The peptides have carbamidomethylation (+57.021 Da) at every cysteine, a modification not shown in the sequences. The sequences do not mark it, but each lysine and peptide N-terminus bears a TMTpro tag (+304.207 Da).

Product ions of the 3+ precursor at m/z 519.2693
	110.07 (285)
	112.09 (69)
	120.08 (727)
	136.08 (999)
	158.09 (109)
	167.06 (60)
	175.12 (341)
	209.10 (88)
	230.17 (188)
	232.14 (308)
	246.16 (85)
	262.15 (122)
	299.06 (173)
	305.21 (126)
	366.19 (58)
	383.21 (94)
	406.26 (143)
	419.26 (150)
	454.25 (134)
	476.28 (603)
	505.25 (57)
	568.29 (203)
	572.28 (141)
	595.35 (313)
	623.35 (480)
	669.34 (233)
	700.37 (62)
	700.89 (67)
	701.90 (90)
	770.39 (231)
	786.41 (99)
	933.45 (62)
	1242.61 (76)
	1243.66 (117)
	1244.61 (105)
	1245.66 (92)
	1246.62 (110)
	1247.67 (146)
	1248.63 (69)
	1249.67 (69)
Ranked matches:
1. NGFYTTNAHAR [almost certain]
Modified residues: only the fixed ones
Elemental formula: C62[13C]7H103N19[15N]2O20
Precursor mass error: -0.2 ppm
Share of listed intensity explained: 71%
Bonds covered: 10 of 10
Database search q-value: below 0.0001
Source protein: N-acetylgalactosamine-6-sulfatase (GALNS, P34059)
Taxon: Homo sapiens
Fragment annotation:
110.07: imm H
112.09: imm R-NH3
120.08: imm F
136.08: imm Y
158.09: y1-NH3
175.12: y1
209.10: internal AH
246.16: y2
305.21: intact tag
366.19: y3-NH3
383.21: y3
419.26: b1
454.25: y4
476.28: b2
568.29: y5
595.35: a3
623.35: b3
669.34: y6
770.39: y7
786.41: b4
933.45: y8

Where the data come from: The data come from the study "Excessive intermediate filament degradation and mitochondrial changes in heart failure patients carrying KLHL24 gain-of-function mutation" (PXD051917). The sample is from Homo sapiens. Protease: trypsin. Instrument: Orbitrap Exploris 480; fragmentation: HCD.